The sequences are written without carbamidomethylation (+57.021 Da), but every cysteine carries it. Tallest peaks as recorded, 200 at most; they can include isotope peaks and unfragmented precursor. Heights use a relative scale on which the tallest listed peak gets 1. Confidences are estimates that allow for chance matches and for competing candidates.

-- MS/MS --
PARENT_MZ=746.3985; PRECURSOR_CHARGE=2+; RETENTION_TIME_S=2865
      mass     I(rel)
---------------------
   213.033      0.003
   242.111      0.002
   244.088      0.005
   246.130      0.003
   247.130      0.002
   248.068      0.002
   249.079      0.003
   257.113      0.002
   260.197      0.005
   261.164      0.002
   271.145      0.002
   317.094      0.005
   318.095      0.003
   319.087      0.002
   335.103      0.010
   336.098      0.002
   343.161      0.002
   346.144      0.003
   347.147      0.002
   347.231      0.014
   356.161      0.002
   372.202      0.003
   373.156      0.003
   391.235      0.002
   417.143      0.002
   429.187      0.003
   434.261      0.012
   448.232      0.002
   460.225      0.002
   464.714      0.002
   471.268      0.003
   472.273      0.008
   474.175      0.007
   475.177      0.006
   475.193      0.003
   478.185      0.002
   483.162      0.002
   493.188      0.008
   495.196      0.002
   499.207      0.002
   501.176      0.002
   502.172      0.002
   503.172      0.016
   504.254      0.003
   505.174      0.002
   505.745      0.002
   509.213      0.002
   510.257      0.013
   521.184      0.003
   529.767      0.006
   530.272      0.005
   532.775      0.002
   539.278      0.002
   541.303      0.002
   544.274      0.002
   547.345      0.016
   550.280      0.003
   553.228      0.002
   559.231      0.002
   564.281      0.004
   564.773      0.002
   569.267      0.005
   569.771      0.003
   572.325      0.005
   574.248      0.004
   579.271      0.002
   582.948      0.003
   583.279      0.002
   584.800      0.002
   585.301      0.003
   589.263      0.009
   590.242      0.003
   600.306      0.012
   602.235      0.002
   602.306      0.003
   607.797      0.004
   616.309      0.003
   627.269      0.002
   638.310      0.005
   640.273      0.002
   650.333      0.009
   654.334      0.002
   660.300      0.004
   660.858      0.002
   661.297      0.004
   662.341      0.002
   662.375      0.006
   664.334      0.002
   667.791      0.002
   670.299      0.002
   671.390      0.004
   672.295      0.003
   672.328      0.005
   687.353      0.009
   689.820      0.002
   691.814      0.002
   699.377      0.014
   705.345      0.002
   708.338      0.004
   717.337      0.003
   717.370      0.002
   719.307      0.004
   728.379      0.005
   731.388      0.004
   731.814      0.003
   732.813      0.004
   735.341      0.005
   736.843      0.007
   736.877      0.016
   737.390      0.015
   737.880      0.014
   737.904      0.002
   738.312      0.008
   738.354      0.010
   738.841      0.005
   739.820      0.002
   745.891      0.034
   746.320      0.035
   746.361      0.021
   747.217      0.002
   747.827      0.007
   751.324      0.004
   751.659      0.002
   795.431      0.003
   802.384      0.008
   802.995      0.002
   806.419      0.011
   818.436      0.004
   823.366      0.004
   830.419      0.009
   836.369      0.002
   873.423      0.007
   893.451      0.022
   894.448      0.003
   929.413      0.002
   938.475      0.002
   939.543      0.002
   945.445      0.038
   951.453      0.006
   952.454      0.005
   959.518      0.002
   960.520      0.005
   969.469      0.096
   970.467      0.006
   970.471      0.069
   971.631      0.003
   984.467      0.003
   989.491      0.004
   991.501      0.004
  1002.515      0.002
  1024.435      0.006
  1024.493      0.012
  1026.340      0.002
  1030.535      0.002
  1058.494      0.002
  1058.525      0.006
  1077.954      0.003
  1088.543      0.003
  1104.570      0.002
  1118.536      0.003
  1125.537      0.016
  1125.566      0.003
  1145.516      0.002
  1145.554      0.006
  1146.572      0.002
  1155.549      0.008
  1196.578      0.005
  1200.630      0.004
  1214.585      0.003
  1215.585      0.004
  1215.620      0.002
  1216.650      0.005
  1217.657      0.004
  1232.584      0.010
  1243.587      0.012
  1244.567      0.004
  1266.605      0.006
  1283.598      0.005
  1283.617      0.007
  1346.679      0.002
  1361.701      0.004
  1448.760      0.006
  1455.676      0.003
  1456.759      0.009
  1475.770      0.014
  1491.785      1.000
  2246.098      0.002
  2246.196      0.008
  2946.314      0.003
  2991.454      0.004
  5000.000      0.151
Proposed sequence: RSGAVEVMDLSSLK
Confidence in the match: probable
Competing matches: n/a
PTMs: none; Chemical formula: C62H110N18O22S; Precursor error: +4.1 ppm; Intensity explained: 53%; Backbone bonds with an ion: 9 of 13; Precursor neutral mass: 1490.782 Da
Fragment assignments:
260.197 → y2
347.231 → y3
434.261 → y4
547.345 → y5
662.375 → y6
372.202 → b4
471.268 → b5
600.306 → b6
699.377 → b7
830.419 → b8
945.445 → b9
1058.525 → b10
529.767 → b10++
1145.554 → b11
1232.584 → b12
616.309 → y12-NH3++
583.279 → b6-NH3
464.714 → b9-NH3++
564.281 → b11-H2O++
564.773 → b11-NH3++
1214.585 → b12-H2O
607.797 → b12-H2O++
664.334 → b13-H2O++
1030.535 → a10
737.390 → p-H2O++
1491.785 → p
530.272 → b10++ M+1
1215.585 → b12-H2O M+1

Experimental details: The sample is from Adineta vaga. Experimental condition: material: whole animal soluble protein extract. Proteolysis: trypsin. Mass spectrometer used: timsTOF Pro.